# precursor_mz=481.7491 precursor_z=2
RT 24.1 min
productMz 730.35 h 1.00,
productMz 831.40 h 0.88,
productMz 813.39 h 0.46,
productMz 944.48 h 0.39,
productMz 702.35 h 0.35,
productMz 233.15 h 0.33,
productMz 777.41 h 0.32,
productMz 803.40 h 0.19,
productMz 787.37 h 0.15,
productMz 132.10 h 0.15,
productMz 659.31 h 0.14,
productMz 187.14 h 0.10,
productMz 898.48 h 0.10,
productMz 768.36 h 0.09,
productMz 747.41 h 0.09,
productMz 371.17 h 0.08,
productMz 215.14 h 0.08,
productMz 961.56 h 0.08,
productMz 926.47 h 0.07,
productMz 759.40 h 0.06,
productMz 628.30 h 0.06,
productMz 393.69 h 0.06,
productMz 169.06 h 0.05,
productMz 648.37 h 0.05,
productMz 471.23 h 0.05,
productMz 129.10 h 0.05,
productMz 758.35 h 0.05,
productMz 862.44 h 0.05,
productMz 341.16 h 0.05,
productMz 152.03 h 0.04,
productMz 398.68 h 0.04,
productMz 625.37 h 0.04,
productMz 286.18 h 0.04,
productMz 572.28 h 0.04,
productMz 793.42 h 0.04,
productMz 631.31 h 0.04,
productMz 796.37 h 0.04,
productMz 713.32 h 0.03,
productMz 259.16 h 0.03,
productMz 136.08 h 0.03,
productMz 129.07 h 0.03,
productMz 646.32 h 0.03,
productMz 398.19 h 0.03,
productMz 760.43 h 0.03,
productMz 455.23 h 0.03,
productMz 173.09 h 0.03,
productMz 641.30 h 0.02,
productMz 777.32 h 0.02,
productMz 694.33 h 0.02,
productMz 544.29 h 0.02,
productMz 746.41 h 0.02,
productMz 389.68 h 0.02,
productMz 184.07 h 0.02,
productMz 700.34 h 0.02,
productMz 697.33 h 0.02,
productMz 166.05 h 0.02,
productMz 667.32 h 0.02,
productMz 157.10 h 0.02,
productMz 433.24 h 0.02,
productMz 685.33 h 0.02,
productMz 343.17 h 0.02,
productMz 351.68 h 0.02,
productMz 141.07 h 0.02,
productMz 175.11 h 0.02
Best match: GQERTSATL
Certainty: near certain
Chemical formula: C38H67N13O16
Matched intensity: 66%
Backbone bonds with an ion: 7 of 8
Protein match: Obscurin (OBSCN, Q5VST9)
Organism: Homo sapiens
Residues the ladder does not order: G1-Q2
Annotated peaks:
productMz 730.35 h 1.00 ann b7+,
productMz 831.40 h 0.88 ann b8+,
productMz 813.39 h 0.46 ann b8-H2O+,
productMz 944.48 h 0.39 ann n/a,
productMz 702.35 h 0.35 ann a7+,
productMz 233.15 h 0.33 ann y2+,
productMz 777.41 h 0.32 ann y7+,
productMz 803.40 h 0.19 ann a8+,
productMz 787.37 h 0.15 ann n/a,
productMz 132.10 h 0.15 ann y1+,
productMz 659.31 h 0.14 ann b6+,
productMz 187.14 h 0.10 ann n/a,
productMz 898.48 h 0.10 ann n/a,
productMz 768.36 h 0.09 ann n/a,
productMz 747.41 h 0.09 ann n/a,
productMz 371.17 h 0.08 ann n/a,
productMz 215.14 h 0.08 ann y2-H2O+,
productMz 961.56 h 0.08 ann n/a,
productMz 926.47 h 0.07 ann n/a,
productMz 759.40 h 0.06 ann y7-H2O+,
productMz 628.30 h 0.06 ann n/a,
productMz 393.69 h 0.06 ann n/a,
productMz 169.06 h 0.05 ann b2-NH3+,
productMz 648.37 h 0.05 ann y6+,
productMz 471.23 h 0.05 ann b4+,
productMz 129.10 h 0.05 ann n/a,
productMz 758.35 h 0.05 ann n/a,
productMz 862.44 h 0.05 ann n/a,
productMz 341.16 h 0.05 ann n/a,
productMz 152.03 h 0.04 ann n/a,
productMz 398.68 h 0.04 ann n/a,
productMz 625.37 h 0.04 ann n/a,
productMz 286.18 h 0.04 ann y3-H2O+,
productMz 572.28 h 0.04 ann b5+,
productMz 793.42 h 0.04 ann n/a,
productMz 631.31 h 0.04 ann a6+,
productMz 796.37 h 0.04 ann n/a,
productMz 713.32 h 0.03 ann b7-NH3+,
productMz 259.16 h 0.03 ann n/a,
productMz 136.08 h 0.03 ann n/a,
productMz 129.07 h 0.03 ann n/a,
productMz 646.32 h 0.03 ann n/a,
productMz 398.19 h 0.03 ann n/a,
productMz 760.43 h 0.03 ann n/a,
productMz 455.23 h 0.03 ann n/a,
productMz 173.09 h 0.03 ann internal-AT,
productMz 641.30 h 0.02 ann b6-H2O+,
productMz 777.32 h 0.02 ann n/a,
productMz 694.33 h 0.02 ann n/a,
productMz 544.29 h 0.02 ann a5+,
productMz 746.41 h 0.02 ann n/a,
productMz 389.68 h 0.02 ann n/a,
productMz 184.07 h 0.02 ann n/a,
productMz 700.34 h 0.02 ann n/a,
productMz 697.33 h 0.02 ann n/a,
productMz 166.05 h 0.02 ann n/a,
productMz 667.32 h 0.02 ann n/a,
productMz 157.10 h 0.02 ann n/a,
productMz 433.24 h 0.02 ann n/a,
productMz 685.33 h 0.02 ann n/a,
productMz 343.17 h 0.02 ann n/a,
productMz 351.68 h 0.02 ann n/a,
productMz 141.07 h 0.02 ann n/a,
productMz 175.11 h 0.02 ann n/a

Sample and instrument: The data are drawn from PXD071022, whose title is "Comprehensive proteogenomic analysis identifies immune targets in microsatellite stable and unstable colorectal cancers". The analysed material came from Homo sapiens. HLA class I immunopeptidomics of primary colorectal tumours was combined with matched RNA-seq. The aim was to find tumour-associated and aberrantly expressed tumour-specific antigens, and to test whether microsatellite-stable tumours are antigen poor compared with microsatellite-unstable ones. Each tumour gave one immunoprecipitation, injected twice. Which protease was used? None; the peptides were measured undigested. MS instrument: Orbitrap Ascend.